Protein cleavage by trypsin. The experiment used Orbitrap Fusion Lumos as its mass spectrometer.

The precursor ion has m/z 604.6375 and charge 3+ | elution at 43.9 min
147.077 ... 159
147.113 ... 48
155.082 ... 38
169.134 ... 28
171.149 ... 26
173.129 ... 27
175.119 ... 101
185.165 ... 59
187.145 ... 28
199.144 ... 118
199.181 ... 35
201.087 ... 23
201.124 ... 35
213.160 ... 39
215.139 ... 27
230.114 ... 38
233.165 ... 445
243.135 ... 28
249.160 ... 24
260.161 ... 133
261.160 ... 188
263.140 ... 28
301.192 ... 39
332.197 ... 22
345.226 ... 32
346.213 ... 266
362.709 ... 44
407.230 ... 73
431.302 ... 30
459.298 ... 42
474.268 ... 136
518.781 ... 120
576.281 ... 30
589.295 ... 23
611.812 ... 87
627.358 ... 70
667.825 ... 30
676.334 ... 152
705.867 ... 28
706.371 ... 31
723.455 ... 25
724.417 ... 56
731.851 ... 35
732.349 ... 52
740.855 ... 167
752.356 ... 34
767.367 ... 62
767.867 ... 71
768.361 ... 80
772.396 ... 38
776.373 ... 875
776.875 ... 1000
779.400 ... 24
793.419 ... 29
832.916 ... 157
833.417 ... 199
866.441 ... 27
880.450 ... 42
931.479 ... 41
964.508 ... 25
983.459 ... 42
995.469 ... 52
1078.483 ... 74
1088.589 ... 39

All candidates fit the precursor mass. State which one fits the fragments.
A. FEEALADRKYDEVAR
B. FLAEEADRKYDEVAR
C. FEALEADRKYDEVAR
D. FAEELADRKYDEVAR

B fits best. b and y ions that find a matching peak: 9 for A, 14 for B, 10 for C and 9 for D.

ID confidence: confident, 99%
Peak assignments:
mz,ion
175.119,y1+ +R
345.226,y3+ +VA
474.268,y4+ +E
589.295,y5+ +D
752.356,y6+ +Y
880.450,y7+ +K
518.781,y8++ +R
611.812,y10++ +AD
676.334,y11++ +E
740.855,y12++ +E
776.373,y13++ +A
832.916,y14++ +L
261.160,b2+ +FL
332.197,b3+ +A
667.825,y11-NH3++
731.851,y12-H2O++
732.349,y12-NH3++
767.367,y13-H2O++
767.867,y13-NH3++
233.165,a2+
201.087,internal AE
776.875,y13++ M+1
833.417,y14++ M+1